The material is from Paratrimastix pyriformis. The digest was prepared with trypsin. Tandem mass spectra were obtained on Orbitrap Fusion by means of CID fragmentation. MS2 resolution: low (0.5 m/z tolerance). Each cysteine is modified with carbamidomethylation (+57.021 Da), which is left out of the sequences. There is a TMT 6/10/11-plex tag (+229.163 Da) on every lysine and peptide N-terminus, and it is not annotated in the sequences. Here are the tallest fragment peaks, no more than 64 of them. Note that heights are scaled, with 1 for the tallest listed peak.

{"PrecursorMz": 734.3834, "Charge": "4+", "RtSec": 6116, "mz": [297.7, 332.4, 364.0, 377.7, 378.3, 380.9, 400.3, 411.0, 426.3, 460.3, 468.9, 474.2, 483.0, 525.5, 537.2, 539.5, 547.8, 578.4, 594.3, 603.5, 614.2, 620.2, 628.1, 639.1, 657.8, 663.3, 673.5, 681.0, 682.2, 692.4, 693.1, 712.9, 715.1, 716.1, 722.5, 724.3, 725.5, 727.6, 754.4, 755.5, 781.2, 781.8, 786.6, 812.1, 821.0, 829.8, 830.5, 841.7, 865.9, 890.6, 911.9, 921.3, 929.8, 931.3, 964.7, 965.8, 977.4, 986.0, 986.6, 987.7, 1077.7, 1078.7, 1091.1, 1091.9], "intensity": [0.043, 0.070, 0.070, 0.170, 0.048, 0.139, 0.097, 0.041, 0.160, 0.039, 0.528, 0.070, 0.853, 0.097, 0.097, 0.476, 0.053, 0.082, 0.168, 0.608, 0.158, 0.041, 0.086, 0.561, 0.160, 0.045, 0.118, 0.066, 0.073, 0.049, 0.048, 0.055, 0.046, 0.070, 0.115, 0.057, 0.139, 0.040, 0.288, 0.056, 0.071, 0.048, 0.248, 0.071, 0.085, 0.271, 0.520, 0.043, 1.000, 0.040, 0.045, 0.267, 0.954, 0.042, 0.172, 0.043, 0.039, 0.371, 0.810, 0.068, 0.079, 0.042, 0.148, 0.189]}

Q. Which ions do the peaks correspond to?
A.
y3: 400.3
y4: 537.2
y10++: 578.4
y11++: 628.1
y12++: 692.4
y14++: 786.6
y15++: 829.8
y16++: 865.9
y17++: 929.8
y18++: 986.0
y18+++: 657.8
y20++: 1091.1
b3: 594.3
b3++: 297.7
b4: 754.4
b4++: 377.7
b5++: 426.3
b6: 964.7
b6++: 483.0
b7: 1077.7
b7++: 539.5
b8++: 603.5
b9++: 639.1
b14++: 890.6
y15-H2O++: 821.0
b4 iso1: 755.5
b6 iso1: 965.8
b7 iso1: 1078.7

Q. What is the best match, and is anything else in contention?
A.
1) HLNCPILQASTSEVYGDALVHPQR	0.99

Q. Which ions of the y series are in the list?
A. y3, y4, y10, y11, y12, y14, y15, y16, y17, y18 and y20.